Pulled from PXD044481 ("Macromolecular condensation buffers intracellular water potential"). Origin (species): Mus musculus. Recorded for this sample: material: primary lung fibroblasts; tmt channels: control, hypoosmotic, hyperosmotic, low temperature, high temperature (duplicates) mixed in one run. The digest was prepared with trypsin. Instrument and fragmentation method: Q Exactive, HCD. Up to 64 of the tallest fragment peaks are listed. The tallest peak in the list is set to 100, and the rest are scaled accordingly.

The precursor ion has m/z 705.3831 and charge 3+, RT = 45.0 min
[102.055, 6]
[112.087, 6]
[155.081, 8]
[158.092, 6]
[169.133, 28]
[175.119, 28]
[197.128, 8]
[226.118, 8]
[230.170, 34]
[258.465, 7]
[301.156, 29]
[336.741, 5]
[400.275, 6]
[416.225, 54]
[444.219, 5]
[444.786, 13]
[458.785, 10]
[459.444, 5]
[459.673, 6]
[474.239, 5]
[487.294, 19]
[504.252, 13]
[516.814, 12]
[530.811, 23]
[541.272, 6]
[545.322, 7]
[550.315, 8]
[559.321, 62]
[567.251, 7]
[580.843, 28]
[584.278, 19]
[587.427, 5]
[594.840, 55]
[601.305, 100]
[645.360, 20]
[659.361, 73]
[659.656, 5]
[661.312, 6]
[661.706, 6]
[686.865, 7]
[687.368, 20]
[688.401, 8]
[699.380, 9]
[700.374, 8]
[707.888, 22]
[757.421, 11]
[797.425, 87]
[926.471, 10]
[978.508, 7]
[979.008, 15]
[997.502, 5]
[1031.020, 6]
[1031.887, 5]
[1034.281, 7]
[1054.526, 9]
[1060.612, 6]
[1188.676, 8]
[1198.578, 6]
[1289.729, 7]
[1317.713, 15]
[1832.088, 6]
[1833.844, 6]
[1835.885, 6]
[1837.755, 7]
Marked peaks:
175.119  y1+
504.252  y5+
601.305  y6+
301.156  y6++
700.374  y7+
797.425  y8+
926.471  y9+
997.502  y10+
1054.526  y11+
1198.578  y13+
587.427  b1+
458.785  b6++
487.294  b7++
1060.612  b8+
530.811  b8++
559.321  b9++
1188.676  b10+
594.840  b10++
1317.713  b11+
659.361  b11++
707.888  b12++
757.421  b13++
158.092  y1-NH3+
584.278  y6-NH3+
550.315  b9-H2O++
1289.729  a11+
699.380  precursor-H2O+++
155.081  int. PG
169.133  int. PV-CO
197.128  int. PV
226.118  int. PGA
102.055  imm(E)
112.087  imm(R-NH3)
230.170  whole tag
Best match: [+229.1629]-K[+229.1629]GGGGTGSGAEPVPGASNR
Reliability: 0.99
Elemental formula: C82[13C]8H150N26[15N]2O30; Precursor mass error: -0.3 ppm; Share of listed intensity explained: 71%; Organism: Mus musculus; Observed mass: 2113.127 Da; Order not fixed by the main ion series: G2-T6, G15-N18